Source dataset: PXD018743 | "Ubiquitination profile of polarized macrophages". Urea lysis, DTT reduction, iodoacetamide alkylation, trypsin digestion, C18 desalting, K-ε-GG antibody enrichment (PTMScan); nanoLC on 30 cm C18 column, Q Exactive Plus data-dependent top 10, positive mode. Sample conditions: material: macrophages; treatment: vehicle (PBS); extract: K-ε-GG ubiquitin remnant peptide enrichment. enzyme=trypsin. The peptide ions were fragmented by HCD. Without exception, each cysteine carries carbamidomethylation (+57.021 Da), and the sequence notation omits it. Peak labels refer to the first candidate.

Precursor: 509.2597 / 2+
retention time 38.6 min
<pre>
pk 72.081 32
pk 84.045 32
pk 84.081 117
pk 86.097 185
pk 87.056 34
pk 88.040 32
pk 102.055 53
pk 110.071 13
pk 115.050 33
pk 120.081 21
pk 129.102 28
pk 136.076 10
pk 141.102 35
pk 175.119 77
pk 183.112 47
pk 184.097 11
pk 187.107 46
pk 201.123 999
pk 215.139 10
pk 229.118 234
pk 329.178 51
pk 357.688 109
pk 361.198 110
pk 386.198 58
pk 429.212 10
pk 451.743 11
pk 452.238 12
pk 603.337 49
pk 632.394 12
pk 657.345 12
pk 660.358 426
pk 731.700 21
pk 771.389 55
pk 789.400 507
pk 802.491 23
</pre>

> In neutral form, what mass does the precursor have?
1016.505 Da, which is the difference m/z − 1.00728 multiplied by 2.

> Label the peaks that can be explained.
y1 +R at 175.12, y2 +W at 361.20, y3 +K(gg) at 603.34, y4 +G at 660.36, y5 +E at 789.40, y6++ +L at 451.74, b2 +DL at 229.12, y5-H2O at 771.39, y5-H2O++ at 386.20, a1 at 88.04, a2 at 201.12, EGK(gg) internal at 429.21, immonium E-H2O at 84.05, immonium L/I at 86.10, immonium E at 102.06

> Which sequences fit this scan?
DLEGK(gg)WR
Chance of being right: 99%
Close rivals: none

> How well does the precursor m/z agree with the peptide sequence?
Error +0.9 ppm vs. calculated m/z 509.2592.

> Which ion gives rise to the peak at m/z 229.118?
What appears at m/z 229.118 is b2, namely the first 2 residues (DL), charge 1+.

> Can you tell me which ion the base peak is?
mz=201.123; ion=a2; description=the first 2 residues (DL), charge 1+, minus CO